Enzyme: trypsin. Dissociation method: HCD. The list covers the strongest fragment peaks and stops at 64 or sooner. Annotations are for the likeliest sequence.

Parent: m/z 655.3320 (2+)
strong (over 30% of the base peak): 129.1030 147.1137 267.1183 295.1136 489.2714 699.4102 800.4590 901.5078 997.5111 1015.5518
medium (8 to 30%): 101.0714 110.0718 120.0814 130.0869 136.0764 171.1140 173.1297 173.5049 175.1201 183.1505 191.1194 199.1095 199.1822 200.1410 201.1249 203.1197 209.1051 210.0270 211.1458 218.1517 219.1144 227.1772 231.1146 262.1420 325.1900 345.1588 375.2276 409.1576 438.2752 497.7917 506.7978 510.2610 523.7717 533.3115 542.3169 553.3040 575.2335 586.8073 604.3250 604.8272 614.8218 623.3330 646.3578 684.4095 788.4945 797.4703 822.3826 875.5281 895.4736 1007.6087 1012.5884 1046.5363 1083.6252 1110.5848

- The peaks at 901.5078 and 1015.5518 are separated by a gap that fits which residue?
  For a gap of 114.0440, the match is asparagine (N), with residue mass 114.0429.

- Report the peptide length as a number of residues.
  Number of residues: 11.

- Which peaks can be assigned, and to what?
  147.1137 (y1 +K) | 262.1420 (y2 +D) | 375.2276 (y3 +I) | 489.2714 (y4 +N) | 699.4102 (y6 +PI) | 800.4590 (y7 +T) | 901.5078 (y8 +T) | 1015.5518 (y9 +N) | 295.1136 (b2 +M(ox)F) | 409.1576 (b3 +N) | 129.1030 (y1-H2O) | 130.0869 (y1-NH3) | 231.1146 (b2-CH4SO) | 345.1588 (b3-CH4SO) | 267.1183 (a2) | 623.3330 (prec-CH4SO(2+)) | 171.1140 (internal-TP-CO) | 183.1505 (internal-PI-CO) | 199.1095 (internal-TP) | 211.1458 (internal-PI) | 325.1900 (internal-PIN) | 438.2752 (internal-PINI) | 553.3040 (internal-PINID) | 120.0814 (Imm-F)

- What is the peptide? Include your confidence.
  #1 M(ox)FNTTPINIDK, very high, 99%

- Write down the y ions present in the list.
  y1, y2, y3, y4, y6, y7, y8 and y9.